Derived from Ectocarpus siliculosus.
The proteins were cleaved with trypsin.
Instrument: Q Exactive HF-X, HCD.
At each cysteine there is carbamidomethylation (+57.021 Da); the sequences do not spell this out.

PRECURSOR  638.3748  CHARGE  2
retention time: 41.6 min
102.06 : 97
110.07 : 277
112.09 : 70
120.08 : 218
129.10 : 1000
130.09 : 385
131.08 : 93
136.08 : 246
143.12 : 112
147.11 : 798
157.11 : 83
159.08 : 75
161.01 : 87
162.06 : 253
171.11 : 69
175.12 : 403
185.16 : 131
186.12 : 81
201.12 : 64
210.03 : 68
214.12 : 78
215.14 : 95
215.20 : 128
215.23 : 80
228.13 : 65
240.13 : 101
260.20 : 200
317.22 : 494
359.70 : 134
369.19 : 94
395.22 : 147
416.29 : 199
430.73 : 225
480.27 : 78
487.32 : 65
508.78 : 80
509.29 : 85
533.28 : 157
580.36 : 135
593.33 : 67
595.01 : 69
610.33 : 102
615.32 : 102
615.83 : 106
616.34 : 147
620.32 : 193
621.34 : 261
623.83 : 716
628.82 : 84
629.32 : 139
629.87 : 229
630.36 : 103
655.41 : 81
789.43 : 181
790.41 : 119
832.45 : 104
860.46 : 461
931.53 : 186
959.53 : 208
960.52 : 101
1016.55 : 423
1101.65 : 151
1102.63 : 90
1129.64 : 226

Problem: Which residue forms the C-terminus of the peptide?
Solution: K, that is, lysine.

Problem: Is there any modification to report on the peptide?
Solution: No, nothing to report.

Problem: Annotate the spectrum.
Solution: 129.10 y(1)-H2O, 147.11 y(1), 317.22 y(3), 860.46 b(8), 1016.55 b(10), 130.09 y(1)-NH3, 621.34 b(5), 136.08 immonium Y, 629.87 prec-NH3^2, 1129.64 b(11), 430.73 b(8)^2, 959.53 b(9), 260.20 y(2), 416.29 y(4), 931.53 a(9), 789.43 b(7), 395.22 b(7)^2, 359.70 b(6)^2, 143.12 int AV-CO, 240.13 int PAA, 215.14 int TI, 1102.63 y(11)-NH3, 655.41 y(7), 508.78 b(10)^2, 480.27 b(9)^2, 112.09 immonium R-NH3, 171.11 int AV, 228.13 int AVG, 487.32 y(5)

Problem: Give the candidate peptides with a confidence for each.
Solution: RSTIYPAAVGLK
Match confidence: 99%
Not ruled out: none

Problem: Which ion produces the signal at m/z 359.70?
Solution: The identity of the m/z 359.70 peak is b(6)^2: the first 6 residues (RSTIYP), charge 2+.

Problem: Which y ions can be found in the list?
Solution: y1, y2, y3, y4, y5 and y7.

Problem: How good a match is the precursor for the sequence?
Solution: With a calculated m/z of 638.3746, the error comes to +0.3 ppm.